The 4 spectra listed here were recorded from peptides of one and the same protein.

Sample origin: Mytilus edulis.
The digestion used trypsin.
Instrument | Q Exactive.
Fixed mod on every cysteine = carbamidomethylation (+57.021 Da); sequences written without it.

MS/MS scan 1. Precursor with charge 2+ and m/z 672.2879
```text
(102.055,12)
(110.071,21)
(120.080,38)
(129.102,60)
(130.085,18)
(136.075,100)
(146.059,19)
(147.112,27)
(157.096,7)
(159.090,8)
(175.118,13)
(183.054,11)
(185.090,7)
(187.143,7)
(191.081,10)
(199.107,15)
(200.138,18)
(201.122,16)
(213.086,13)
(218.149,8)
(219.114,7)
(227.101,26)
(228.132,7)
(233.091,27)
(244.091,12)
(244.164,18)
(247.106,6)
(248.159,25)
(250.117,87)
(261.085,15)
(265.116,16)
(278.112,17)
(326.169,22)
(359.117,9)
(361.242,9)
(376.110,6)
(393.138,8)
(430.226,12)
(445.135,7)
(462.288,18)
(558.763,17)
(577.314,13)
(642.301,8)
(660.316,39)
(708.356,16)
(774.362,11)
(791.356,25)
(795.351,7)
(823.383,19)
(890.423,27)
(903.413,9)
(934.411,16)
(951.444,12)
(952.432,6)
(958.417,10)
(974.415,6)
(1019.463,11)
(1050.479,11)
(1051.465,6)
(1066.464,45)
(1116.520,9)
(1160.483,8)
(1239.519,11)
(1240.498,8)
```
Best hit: NYDQDMDTLTK
Confidence in the match: 90%
Peak annotations: y1 +K = 147.112; y2 +T = 248.159; y3 +L = 361.242; y4 +T = 462.288; y5 +D = 577.314; y6 +M = 708.356; y7 +D = 823.383; y8 +Q = 951.444; y9 +D = 1066.464; b2 +NY = 278.112; b3 +D = 393.138; y1-H2O = 129.102; y1-NH3 = 130.085; y8-NH3 = 934.411; b2-NH3 = 261.085; b3-NH3 = 376.110; a2 = 250.117; internal-DQD = 359.117; immonium Y = 136.075

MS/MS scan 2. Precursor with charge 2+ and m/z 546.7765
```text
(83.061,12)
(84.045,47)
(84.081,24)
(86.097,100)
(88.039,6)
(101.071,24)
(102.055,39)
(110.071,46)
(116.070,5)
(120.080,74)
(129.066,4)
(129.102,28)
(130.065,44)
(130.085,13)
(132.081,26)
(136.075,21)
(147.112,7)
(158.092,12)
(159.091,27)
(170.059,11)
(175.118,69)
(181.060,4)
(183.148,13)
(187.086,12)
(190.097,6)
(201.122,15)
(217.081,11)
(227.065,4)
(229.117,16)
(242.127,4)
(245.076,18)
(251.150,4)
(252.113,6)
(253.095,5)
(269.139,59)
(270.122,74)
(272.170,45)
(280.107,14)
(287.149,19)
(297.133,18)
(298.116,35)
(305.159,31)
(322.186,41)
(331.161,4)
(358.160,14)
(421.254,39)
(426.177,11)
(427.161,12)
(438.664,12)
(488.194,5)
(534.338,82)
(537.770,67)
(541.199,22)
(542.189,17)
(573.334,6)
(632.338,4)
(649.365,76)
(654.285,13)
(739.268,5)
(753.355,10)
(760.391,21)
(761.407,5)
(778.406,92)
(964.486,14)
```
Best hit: QWEDLVFR
Confidence in the match: 99%
Peak annotations: y1 +R = 175.118; y2 +F = 322.186; y3 +V = 421.254; y4 +L = 534.338; y5 +D = 649.365; y6 +E = 778.406; y7 +W = 964.486; y1-NH3 = 158.092; y2-NH3 = 305.159; y5-NH3 = 632.338; y6-H2O = 760.391; b2-H2O = 297.133; b2-NH3 = 298.116; b3-H2O = 426.177; b3-NH3 = 427.161; b4-H2O = 541.199; b4-NH3 = 542.189; b5-H2O = 654.285; b6-H2O = 753.355; a1 = 101.071; a2 = 287.149; prec-H2O²⁺ = 537.770; internal-DL-CO = 201.122; internal-ED-CO = 217.081; internal-ED-H2O = 227.065; internal-DL = 229.117; internal-ED = 245.076; internal-EDL = 358.160; immonium E-H2O = 84.045; immonium L/I = 86.097; immonium D = 88.039; immonium E = 102.055; immonium F = 120.080; immonium W = 159.091

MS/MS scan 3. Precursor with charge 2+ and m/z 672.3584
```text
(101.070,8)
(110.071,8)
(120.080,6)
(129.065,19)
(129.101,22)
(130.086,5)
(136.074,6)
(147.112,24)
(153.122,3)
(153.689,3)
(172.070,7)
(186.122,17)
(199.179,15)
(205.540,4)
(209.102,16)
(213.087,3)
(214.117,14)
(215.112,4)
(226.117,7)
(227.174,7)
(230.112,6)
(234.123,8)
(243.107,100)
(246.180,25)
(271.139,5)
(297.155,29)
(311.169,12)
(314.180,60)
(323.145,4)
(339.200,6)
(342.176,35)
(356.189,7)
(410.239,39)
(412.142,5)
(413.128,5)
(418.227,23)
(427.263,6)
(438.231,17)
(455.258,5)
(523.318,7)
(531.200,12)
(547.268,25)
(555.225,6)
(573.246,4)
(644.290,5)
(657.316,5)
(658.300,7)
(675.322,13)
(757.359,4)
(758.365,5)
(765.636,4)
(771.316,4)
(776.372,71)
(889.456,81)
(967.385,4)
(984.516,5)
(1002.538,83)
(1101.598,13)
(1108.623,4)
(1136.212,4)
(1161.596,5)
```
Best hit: AGNVLLTQEGDVK
Confidence in the match: 99%
Peak annotations: y1 +K = 147.112; y2 +V = 246.180; y4 +GD = 418.227; y5 +E = 547.268; y6 +Q = 675.322; y7 +T = 776.372; y8 +L = 889.456; y9 +L = 1002.538; y10 +V = 1101.598; b2 +AG = 129.065; b3 +N = 243.107; b4 +V = 342.176; b5 +L = 455.258; y1-H2O = 129.101; y1-NH3 = 130.086; y6-H2O = 657.316; y6-NH3 = 658.300; y7-H2O = 758.365; b5-NH3 = 438.231; a2 = 101.070; a3 = 215.112; a4 = 314.180; a5 = 427.263; internal-GN = 172.070; internal-NV-CO = 186.122; internal-LL-CO = 199.179; internal-NV = 214.117; internal-LL = 227.174; internal-TQ = 230.112; internal-GNV = 271.139

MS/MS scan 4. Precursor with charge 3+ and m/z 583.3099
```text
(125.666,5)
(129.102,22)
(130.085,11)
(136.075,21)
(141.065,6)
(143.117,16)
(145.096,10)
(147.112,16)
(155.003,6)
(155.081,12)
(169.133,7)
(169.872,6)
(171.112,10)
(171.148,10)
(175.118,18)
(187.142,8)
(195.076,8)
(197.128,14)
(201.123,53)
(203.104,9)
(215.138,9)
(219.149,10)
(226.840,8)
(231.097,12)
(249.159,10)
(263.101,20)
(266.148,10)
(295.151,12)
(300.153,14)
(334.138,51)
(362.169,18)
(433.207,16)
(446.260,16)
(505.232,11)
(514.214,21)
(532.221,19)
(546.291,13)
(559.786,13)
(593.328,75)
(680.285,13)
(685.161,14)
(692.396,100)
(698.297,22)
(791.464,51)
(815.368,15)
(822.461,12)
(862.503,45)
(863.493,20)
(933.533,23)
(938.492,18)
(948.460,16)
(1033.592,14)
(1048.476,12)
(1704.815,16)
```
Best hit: ATETEPSVAAVVFDAIK
Confidence in the match: 99%
Peak annotations: y1 +K = 147.112; y4 +DAI = 446.260; y5 +F = 593.328; y6 +V = 692.396; y7 +V = 791.464; y8 +A = 862.503; y9 +A = 933.533; b5 = 532.221; b8 +PSV = 815.368; y1-H2O = 129.102; y1-NH3 = 130.085; b2-H2O = 155.081; b5-H2O = 514.214; b7-H2O = 698.297; a2 = 145.096; internal-VA-CO = 143.117; internal-VA = 171.112; internal-TE-CO = 203.104; internal-TE = 231.097; internal-FD = 263.101; internal-DAI = 300.153; internal-FDA = 334.138; internal-VFD = 362.169; internal-VFDA = 433.207

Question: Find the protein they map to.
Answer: SLK (MEDL_49682, A0A8S3U181).